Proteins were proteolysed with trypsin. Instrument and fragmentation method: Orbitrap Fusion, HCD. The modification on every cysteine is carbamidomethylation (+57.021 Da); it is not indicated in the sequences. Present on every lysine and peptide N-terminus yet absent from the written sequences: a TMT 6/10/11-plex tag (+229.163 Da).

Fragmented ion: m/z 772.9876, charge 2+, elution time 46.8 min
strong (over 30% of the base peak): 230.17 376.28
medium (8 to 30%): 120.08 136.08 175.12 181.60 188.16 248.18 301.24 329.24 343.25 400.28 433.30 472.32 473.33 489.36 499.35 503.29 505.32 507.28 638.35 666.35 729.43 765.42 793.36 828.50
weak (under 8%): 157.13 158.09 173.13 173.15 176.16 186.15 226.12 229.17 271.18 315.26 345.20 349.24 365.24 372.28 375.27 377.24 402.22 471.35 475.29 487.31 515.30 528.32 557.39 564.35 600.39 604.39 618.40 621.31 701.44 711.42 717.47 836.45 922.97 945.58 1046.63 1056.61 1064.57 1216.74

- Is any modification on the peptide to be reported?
  No, none.

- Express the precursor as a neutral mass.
  Multiplying (m/z − 1.00728) by 2 gives a neutral mass of 1543.961 Da.

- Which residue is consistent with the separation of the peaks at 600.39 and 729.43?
  They sit 129.04 apart, and that matches glutamate (E) (residue mass 129.04).

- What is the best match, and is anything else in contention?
  VAVTEVIDLK (99%)

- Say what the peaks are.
  376.28 (y1); 489.36 (y2); 604.39 (y3); 717.47 (y4); 945.58 (y6); 1046.63 (y7); 1216.74 (y9); 329.24 (b1); 400.28 (b2); 499.35 (b3); 600.39 (b4); 729.43 (b5); 828.50 (b6); 1056.61 (b8); 515.30 (y7-17^2+); 564.35 (y8-18^2+); 711.42 (b5-18); 301.24 (a1); 372.28 (a2); 471.35 (a3); 701.44 (a5); 230.17 (intact tag)

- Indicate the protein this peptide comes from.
  BICD cargo adaptor 1 (Bicd1, A0A8I5ZKI9), residues 422 to 431.

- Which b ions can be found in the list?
  b1, b2, b3, b4, b5, b6 and b8.

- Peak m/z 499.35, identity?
  m/z: 499.35 | Ion: b3 | Description: the first 3 residues (VAV), charge 1+